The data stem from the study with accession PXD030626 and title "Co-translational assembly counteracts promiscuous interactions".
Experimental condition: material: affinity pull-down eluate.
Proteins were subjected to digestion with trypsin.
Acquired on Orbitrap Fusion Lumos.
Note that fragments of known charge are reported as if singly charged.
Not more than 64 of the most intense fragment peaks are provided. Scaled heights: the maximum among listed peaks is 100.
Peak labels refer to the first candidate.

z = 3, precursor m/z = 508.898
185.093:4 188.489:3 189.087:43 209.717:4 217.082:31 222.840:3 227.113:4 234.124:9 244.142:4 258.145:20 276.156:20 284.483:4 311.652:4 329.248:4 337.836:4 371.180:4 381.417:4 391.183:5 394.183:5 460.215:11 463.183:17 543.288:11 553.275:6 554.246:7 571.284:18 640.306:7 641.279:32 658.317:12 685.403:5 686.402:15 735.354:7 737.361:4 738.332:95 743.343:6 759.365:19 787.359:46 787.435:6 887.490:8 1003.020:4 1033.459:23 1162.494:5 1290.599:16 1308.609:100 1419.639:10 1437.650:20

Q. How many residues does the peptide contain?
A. It contains 13 residues.

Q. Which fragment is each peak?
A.
mz,ion
185.093,internal PS
189.087,a(2)+
217.082,b(2)+
244.142,internal SR
258.145,y(2)-H2O+
276.156,y(2)+
391.183,y(3)+
394.183,b(7)++
460.215,b(4)+
463.183,internal PSYD
554.246,y(4)+
640.306,b(6)-H2O+
641.279,y(5)+
658.317,b(6)+
738.332,y(6)+
759.365,a(7)+
787.359,b(7)+
1290.599,y(11)-H2O+
1308.609,y(11)+
1419.639,y(12)-H2O+
1437.650,y(12)+

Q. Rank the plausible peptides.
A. SESRPTEPSYDEK [almost certain]

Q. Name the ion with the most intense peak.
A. m/z 1308.609 is assigned as y(11)+, that is, the last 11 residues (SRPTEPSYDEK), charge 1+.

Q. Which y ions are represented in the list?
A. y2, y3, y4, y5, y6, y11 and y12.

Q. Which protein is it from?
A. Chitin synthase 1 (CHS1, P08004), residues 1019 to 1031.

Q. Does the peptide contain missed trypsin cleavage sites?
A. No missed sites.